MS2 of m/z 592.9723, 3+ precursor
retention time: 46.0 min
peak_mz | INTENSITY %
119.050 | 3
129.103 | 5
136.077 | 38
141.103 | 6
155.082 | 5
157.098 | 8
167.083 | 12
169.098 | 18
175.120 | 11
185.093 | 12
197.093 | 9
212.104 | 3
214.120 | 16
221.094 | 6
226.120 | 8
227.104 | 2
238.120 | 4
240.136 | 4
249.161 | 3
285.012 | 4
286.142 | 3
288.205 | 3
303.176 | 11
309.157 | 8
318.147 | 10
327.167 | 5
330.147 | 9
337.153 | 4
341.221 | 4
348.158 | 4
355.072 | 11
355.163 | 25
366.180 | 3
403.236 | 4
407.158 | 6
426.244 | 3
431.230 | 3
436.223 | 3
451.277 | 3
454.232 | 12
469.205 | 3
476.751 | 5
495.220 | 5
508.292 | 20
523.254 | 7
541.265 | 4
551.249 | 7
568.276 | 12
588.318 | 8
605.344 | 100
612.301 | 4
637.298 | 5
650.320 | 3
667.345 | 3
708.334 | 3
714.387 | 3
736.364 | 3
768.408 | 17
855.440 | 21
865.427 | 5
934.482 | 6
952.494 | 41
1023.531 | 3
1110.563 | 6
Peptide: VNPAGEVSAPSYPGYLR
Confidence: very high, 99%
Chemical formula: C80H121N21O25
Calculated mass: 1775.8842 Da
Precursor error: +6.1 ppm
Share of listed intensity explained: 81%
Bonds covered: 11 of 16
From protein: Spartin (SPART, Q8N0X7)
Protein's organism: Homo sapiens
What each peak is:
175.120,y1
288.205,y2
508.292,y4
605.344,y5
303.176,y5²⁺
768.408,y6
855.440,y7
952.494,y8
476.751,y8²⁺
1023.531,y9
1110.563,y10
214.120,b2
568.276,b6
667.345,b7
588.318,y5-NH3
934.482,y8-H2O
197.093,b2-NH3
551.249,b6-NH3
650.320,b7-NH3
736.364,b8-H2O
141.103,int. PA-CO
155.082,int. PG
157.098,int. PS-CO
167.083,int. PS-H2O
169.098,int. PA
185.093,int. PS
212.104,int. NP
221.094,int. GY
226.120,int. PAG
286.142,int. GEV
318.147,int. YPG
330.147,int. PSY-H2O
348.158,int. PSY
355.163,int. PAGE
431.230,int. PGYL
454.232,int. PAGEV
541.265,int. PAGEVS
136.077,immonium Y

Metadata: Sample source (organism): Homo sapiens. Spectra were acquired by HCD fragmentation.